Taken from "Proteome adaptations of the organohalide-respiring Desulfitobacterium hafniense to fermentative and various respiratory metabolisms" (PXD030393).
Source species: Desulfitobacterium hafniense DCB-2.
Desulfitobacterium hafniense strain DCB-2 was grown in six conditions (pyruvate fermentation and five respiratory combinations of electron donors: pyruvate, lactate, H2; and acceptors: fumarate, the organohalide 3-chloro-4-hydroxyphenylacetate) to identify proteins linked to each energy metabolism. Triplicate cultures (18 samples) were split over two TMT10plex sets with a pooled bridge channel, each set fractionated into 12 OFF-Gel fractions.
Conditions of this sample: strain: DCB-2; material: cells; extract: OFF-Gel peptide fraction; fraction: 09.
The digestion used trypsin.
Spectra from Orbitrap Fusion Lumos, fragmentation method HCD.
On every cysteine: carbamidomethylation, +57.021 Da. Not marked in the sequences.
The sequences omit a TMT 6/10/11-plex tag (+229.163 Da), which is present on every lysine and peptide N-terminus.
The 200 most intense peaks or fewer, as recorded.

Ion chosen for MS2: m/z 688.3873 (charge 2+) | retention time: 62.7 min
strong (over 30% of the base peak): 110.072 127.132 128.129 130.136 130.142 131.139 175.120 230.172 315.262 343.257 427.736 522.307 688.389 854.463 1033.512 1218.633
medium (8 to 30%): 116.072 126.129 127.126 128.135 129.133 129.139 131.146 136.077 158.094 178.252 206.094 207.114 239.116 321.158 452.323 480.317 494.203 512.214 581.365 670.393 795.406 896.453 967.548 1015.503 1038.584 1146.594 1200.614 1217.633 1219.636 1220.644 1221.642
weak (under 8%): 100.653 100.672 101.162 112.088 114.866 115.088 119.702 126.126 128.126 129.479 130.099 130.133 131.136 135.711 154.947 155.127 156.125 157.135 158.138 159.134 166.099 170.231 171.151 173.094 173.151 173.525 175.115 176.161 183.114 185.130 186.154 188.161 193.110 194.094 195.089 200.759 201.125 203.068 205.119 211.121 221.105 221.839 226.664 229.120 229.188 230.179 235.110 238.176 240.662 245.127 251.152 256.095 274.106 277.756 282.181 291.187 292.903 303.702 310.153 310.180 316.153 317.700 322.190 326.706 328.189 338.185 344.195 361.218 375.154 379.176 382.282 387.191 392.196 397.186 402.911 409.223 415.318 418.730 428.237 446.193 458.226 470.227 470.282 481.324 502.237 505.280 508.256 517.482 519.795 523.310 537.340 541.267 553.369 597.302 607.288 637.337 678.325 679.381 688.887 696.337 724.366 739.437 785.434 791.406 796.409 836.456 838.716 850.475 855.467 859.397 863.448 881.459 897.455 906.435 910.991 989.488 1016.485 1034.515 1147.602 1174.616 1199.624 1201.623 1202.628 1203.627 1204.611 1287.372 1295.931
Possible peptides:
1. LHTASDLAYR | very high, 99%
Calculated monoisotopic mass: 1374.7459 Da | Matched intensity: 71% | Bonds covered: 9 of 9 | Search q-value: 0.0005 | From protein: Putative transcriptional regulator, ArsR family (Dhaf_1616, B8FPD9) | Order taken from the database: none
Annotation:
m/z 110.072: immonium H
m/z 112.088: immonium R-NH3
m/z 126.126: tag reporter
m/z 126.129: tag reporter
m/z 127.126: tag reporter
m/z 127.132: tag reporter
m/z 128.126: tag reporter
m/z 128.129: tag reporter
m/z 128.135: tag reporter
m/z 129.133: tag reporter
m/z 129.139: tag reporter
m/z 130.133: tag reporter
m/z 130.136: tag reporter
m/z 130.142: tag reporter
m/z 131.136: tag reporter
m/z 131.139: tag reporter
m/z 131.146: tag reporter
m/z 136.077: immonium Y
m/z 157.135: internal LA-CO
m/z 158.094: y1-NH3
m/z 173.094: internal TA
m/z 175.120: y1
m/z 185.130: internal LA
m/z 201.125: internal DL-CO
m/z 203.068: internal SD
m/z 207.114: internal AY-CO
m/z 211.121: internal HT-CO
m/z 221.105: internal HT-H2O
m/z 229.120: internal DL
m/z 230.172: cleaved tag
m/z 235.110: internal AY
m/z 239.116: internal HT
m/z 256.095: internal ASD-H2O
m/z 274.106: internal ASD
m/z 310.153: internal HTA
m/z 315.262: a1
m/z 316.153: internal SDL
m/z 321.158: y2-NH3
m/z 338.185: y2
m/z 343.257: b1
m/z 361.218: b5-H2O²⁺
m/z 375.154: internal TASD
m/z 387.191: internal ASDL
m/z 392.196: y3-NH3
m/z 397.186: internal HTAS
m/z 409.223: y3
m/z 418.730: b6-H2O²⁺
m/z 427.736: b6²⁺
m/z 428.237: b6²⁺ isotope
m/z 452.323: a2
m/z 480.317: b2
m/z 481.324: b2 isotope
m/z 505.280: y4-NH3
m/z 508.256: y9-H2O²⁺
m/z 519.795: b8²⁺
m/z 522.307: y4
m/z 523.310: y4 isotope
m/z 553.369: a3
m/z 581.365: b3
m/z 637.337: y5
m/z 679.381: precursor-H2O²⁺
m/z 688.389: precursor²⁺
m/z 688.887: precursor²⁺ isotope
m/z 724.366: y6
m/z 739.437: b5
m/z 795.406: y7
m/z 796.409: y7 isotope
m/z 836.456: b6-H2O
m/z 854.463: b6
m/z 855.467: b6 isotope
m/z 896.453: y8
m/z 897.455: y8 isotope
m/z 967.548: b7
m/z 1015.503: y9-H2O
m/z 1016.485: y9-NH3
m/z 1033.512: y9
m/z 1034.515: y9 isotope
m/z 1038.584: b8